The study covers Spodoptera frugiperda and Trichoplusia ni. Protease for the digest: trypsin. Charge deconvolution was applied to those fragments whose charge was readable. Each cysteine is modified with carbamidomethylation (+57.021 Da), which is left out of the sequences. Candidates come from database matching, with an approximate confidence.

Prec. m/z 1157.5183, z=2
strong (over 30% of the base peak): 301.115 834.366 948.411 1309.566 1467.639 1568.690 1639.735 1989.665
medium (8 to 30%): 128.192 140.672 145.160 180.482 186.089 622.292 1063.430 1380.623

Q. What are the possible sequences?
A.
1. ANDINFATSAFVDNPDTDCVK | 0.99

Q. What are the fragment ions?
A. b2 186.089; b3 301.115; y5 622.292; y7 834.366; y8 948.411; y9 1063.430; y11 1309.566; y12 1380.623; y13 1467.639; y14 1568.690; y15 1639.735

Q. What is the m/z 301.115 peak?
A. The peak at m/z 301.115 is the ion b3, which here means the first 3 residues (AND), charge 1+.

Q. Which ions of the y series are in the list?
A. y5, y7, y8, y9, y11, y12, y13, y14 and y15.

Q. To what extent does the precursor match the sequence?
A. The error is 0.0 ppm, given a calculated m/z of 1157.5182.